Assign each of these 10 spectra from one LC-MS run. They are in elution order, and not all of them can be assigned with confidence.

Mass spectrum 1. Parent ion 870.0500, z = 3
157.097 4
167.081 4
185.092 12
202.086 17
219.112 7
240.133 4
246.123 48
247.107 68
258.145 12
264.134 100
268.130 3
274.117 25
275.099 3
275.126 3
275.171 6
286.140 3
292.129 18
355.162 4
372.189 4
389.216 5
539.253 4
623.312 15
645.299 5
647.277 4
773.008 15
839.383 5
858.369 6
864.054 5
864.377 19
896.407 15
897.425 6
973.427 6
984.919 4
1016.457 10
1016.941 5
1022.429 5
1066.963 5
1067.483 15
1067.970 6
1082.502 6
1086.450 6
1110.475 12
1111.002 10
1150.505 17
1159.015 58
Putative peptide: QYPSTSTTVEGHTDSVGTDAYNQK with a sodium ion in place of a proton (+21.982 Da) (unlocalised) 0.40
Matched peaks: 275.17 is y2; 389.22 is y3; 623.31 is y5; 839.38 is y7; 896.41 is y8; 1082.50 is y10; 1016.46 is y19++; 1066.96 is y20++; 1159.02 is y22++; 773.01 is y22+++; 292.13 is b2; 1110.48 is b21++; 258.15 is y2-NH3; 372.19 is y3-NH3; 268.13 is y4-NH3++; 1150.51 is y22-NH3++; 274.12 is b2-H2O; 275.10 is b2-NH3; 647.28 is b6-NH3; 984.92 is b19-NH3++; 264.13 is a2; 864.05 is parent-H2O+++; 864.38 is parent-NH3+++; 157.10 is internal-VG; 167.08 is internal-PS-H2O; 185.09 is internal-PS; 286.14 is internal-PST

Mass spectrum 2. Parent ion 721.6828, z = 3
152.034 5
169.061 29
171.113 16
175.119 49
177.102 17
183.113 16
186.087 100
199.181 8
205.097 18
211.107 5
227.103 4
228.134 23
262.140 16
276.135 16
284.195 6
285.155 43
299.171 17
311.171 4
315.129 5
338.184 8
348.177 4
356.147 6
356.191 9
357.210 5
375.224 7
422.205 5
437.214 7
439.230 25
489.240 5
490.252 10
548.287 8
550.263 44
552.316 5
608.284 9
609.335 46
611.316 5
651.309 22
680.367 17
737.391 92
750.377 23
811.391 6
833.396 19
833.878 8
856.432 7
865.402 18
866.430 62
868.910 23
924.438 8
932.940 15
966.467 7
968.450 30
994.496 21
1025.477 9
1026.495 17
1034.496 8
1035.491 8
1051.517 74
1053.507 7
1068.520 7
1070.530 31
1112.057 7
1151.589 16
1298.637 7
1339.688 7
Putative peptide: no confident match

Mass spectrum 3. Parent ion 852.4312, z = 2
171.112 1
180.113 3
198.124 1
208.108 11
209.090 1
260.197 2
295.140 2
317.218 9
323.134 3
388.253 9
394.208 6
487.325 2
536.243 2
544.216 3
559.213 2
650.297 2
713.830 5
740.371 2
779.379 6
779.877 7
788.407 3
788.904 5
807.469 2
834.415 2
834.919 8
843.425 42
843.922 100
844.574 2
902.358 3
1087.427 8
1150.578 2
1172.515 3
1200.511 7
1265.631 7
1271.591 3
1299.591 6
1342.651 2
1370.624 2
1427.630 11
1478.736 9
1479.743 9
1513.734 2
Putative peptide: QPGGVDEVDNALVAGIK, carrying a sodium ion in place of a proton (+21.982 Da) at an undetermined site 0.40
Matched peaks: 260.20 is y2; 317.22 is y3; 388.25 is y4; 487.33 is y5; 1265.63 is y12; 1478.74 is y15; 788.41 is y16++; 779.88 is y16-NH3++; 208.11 is b2-H2O; 209.09 is b2-NH3; 323.13 is b4-NH3; 559.21 is b6-NH3; 902.36 is b9-NH3; 1087.43 is b11-NH3; 1200.51 is b12-NH3; 1299.59 is b13-NH3; 1370.62 is b14-NH3; 1427.63 is b15-NH3; 198.12 is a2; 843.43 is parent-H2O++; 843.92 is parent-NH3++; 171.11 is internal-VA; 1479.74 is y15 iso1

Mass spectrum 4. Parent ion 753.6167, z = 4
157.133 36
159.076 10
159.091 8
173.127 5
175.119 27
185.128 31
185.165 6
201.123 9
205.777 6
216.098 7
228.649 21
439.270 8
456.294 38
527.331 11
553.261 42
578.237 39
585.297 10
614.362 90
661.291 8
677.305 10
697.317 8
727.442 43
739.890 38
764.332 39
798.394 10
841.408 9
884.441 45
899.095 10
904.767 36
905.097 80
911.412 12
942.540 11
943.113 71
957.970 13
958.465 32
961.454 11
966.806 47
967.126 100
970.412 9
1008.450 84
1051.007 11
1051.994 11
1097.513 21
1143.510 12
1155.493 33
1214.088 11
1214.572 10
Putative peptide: IADERPQTGEFSSDWQSLSQLSAPLAR and a sodium ion in place of a proton (+21.982 Da), position not fixed by the fragments 0.90
Matched peaks: 175.12 is y1; 456.29 is y4; 228.65 is y4++; 527.33 is y5; 614.36 is y6; 727.44 is y7; 942.54 is y9; 884.44 is y16++; 957.97 is y17++; 1051.01 is y19++; 1214.09 is y22++; 904.77 is y24+++; 943.11 is y25+++; 966.81 is y26+++; 185.13 is b2; 585.30 is b5; 1097.51 is b10; 439.27 is y4-NH3; 970.41 is b17-NH3++; 157.13 is a2; 159.08 is internal-TG; 173.13 is internal-SL-CO; 201.12 is internal-SL; 216.10 is internal-QS; 159.09 is immonium W; 905.10 is y24+++ iso1

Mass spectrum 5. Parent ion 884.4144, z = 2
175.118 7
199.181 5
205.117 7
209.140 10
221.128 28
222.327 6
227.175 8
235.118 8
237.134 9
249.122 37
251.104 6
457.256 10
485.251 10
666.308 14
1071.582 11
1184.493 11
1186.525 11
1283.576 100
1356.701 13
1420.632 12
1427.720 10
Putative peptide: TFVHPLEYDLYYSV plus a sodium ion in place of a proton (+21.982 Da), site not determined 0.40
Matched peaks: 205.12 is y2; 1186.53 is y9; 1283.58 is y10; 1420.63 is y11; 249.12 is b2; 485.25 is b4; 221.13 is a2; 457.26 is a4; 209.14 is internal-VH-CO; 235.12 is internal-HP; 237.13 is internal-VH; 251.10 is internal-YS

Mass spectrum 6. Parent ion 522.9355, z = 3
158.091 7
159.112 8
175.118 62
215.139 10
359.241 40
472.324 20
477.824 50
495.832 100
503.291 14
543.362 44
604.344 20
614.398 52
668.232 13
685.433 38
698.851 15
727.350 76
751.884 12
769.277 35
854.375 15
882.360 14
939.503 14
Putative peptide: LGC(cam)DAETLAAALLAR with a sodium ion in place of a proton (+21.982 Da); the site is not settled 0.90
Matched peaks: 175.12 is y1; 359.24 is y3; 472.32 is y4; 543.36 is y5; 614.40 is y6; 685.43 is y7; 698.85 is y13++; 727.35 is y14++; 668.23 is b6; 769.28 is b7; 882.36 is b8; 158.09 is y1-NH3; 215.14 is internal-TL

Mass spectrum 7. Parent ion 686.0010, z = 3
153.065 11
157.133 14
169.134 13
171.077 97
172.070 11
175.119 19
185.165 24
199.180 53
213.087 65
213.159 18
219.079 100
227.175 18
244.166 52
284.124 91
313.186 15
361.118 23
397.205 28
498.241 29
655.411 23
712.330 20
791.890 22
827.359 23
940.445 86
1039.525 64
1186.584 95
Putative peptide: DMGGLPDALFVIDVDH(cam)ER 0.70
Matched peaks: 175.12 is y1; 498.24 is y3; 712.33 is y5; 827.36 is y6; 940.45 is y7; 1039.53 is y8; 1186.58 is y9; 791.89 is y13++; 361.12 is b4; 219.08 is a2; 185.17 is internal-VI-CO; 213.09 is internal-PD; 213.16 is internal-VI; 284.12 is internal-PDA; 397.21 is internal-LPDA

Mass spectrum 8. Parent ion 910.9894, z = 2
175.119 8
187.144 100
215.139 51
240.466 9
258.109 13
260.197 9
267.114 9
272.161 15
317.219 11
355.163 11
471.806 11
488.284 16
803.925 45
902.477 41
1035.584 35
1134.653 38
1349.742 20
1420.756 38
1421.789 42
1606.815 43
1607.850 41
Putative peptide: TLGEASQVVELLAGNGLK, carrying a sodium ion in place of a proton (+21.982 Da) at an undetermined site 0.90
Matched peaks: 260.20 is y2; 317.22 is y3; 488.28 is y5; 1035.58 is y10; 1134.65 is y11; 1349.74 is y13; 803.93 is y16++; 215.14 is b2; 272.16 is b3; 187.14 is a2; 902.48 is parent-NH3++; 258.11 is internal-GEA

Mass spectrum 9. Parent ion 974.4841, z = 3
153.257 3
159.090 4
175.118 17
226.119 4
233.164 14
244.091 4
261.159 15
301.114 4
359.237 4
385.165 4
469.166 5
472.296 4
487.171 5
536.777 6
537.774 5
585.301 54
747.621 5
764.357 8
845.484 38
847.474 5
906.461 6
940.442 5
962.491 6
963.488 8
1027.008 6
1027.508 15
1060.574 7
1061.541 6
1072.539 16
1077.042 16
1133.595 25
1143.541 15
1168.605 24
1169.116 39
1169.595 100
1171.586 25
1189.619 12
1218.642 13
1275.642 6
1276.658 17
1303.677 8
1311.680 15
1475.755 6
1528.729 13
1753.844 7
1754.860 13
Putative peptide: GAGDADVALVEIGGTVGDIESQPFLEAIR with a sodium ion in place of a proton (+21.982 Da); the site is not settled 0.40
Matched peaks: 175.12 is y1; 359.24 is y3; 845.48 is y7; 1060.57 is y9; 1189.62 is y10; 1753.84 is y16; 962.49 is y18++; 1027.01 is y19++; 1168.61 is y22++; 1275.64 is y24++; 301.11 is b4; 487.17 is b6; 1171.59 is y10-H2O; 469.17 is b6-H2O; 244.09 is internal-AGD; 1169.12 is y22++ iso1; 1754.86 is y16 iso1

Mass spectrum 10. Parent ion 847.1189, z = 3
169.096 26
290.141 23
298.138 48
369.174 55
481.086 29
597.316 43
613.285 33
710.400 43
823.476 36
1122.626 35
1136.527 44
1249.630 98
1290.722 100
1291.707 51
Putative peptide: SPEPIPGSEEIIPAEAVLIAFGFR 0.90
Matched peaks: 597.32 is y5; 710.40 is y6; 823.48 is y7; 1122.63 is y10; 1290.72 is y12; 1136.53 is b11; 1249.63 is b12; 169.10 is internal-PA; 298.14 is internal-PAE; 369.17 is internal-PAEA; 613.29 is internal-PGSEEI

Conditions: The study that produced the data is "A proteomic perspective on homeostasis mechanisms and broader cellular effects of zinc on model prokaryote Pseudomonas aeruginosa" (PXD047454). This one is from Pseudomonas aeruginosa PAO1. Sample details: material: cells; medium: M9 minimal medium; time: 16 h (mid-log phase). Digestion of the proteins employed trypsin. Instrument of acquisition: Q Exactive.